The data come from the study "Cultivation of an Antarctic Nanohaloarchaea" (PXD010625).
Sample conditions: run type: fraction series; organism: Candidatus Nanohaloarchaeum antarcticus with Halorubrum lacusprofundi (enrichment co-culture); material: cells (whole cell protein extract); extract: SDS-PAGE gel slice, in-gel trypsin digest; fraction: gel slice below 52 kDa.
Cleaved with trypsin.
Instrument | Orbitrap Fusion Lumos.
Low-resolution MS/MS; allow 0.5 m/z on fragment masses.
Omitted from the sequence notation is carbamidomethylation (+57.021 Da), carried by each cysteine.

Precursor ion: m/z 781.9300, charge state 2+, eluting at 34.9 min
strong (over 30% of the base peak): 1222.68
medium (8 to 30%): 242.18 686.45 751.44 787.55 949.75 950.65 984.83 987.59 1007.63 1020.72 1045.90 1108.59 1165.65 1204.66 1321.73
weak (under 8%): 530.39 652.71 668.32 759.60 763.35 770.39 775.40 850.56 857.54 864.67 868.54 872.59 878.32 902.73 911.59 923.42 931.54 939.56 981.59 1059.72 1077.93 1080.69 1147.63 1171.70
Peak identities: 530.39 (y4); 686.45 (y6 +GV); 787.55 (y7 +T); 950.65 (y8 +Y); 1007.63 (y9 +G); 1108.59 (y10 +T); 1165.65 (y11 +G); 1222.68 (y12 +G); 1321.73 (y13 +V); 242.18 (b3 +AGI); 770.39 (y7-17); 1147.63 (y11-18); 1204.66 (y12-18)
Peptide call: AGIVGGTGYTGVELLR (high, 99%)
Molecular formula: C69H115N19O22; Calculated mass: 1561.8464 Da; Error: -0.6 ppm; Explained intensity: 61%; Cleavages seen: 9 of 15; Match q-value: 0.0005; Neutral mass: 1561.845 Da; Order not shown by the fragments: A1-I3, G11-V12, E13-R16